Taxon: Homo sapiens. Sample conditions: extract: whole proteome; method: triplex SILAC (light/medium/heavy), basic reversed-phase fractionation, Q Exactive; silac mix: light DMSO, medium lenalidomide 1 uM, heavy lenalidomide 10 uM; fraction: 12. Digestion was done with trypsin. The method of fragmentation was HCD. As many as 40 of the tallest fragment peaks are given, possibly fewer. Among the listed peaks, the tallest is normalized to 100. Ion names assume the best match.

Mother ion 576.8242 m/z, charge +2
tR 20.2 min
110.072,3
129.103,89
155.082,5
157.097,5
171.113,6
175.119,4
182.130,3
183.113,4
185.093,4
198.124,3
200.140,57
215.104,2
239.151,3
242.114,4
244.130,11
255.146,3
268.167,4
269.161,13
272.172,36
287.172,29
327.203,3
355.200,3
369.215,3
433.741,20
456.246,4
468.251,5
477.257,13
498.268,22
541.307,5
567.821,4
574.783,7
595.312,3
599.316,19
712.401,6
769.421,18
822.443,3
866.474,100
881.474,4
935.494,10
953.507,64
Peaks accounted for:
175.119 y1 +R
272.172 y2 +P
498.268 y4 +PE
599.316 y5 +T
712.401 y6 +L
769.421 y7 +G
866.474 y8 +P
433.741 y8^2
953.507 y9 +S
477.257 y9^2
541.307 y10^2 +K
200.140 b2 +AK
287.172 b3 +S
881.474 b9
255.146 y2-NH3
935.494 y9-H2O
468.251 y9-H2O^2
182.130 b2-H2O
183.113 b2-NH3
269.161 b3-H2O
567.821 parent-H2O^2
155.082 int PG
157.097 int SP-CO
171.113 int GL
185.093 int SP
242.114 int SPG
268.167 int PGL
355.200 int SPGL
369.215 int PGLT
595.312 int PGLTPE
Sequence: AKSPGLTPEPR (99%)
Mods: none
Molecular formula: C50H85N15O16
Calculated monoisotopic mass: 1151.6299 Da
Precursor mass error: +3.4 ppm
Intensity explained: 79%
From protein: P-selectin glycoprotein ligand 1 (SELPLG, Q14242)
Protein positions: 387-397
Precursor neutral mass: 1151.634 Da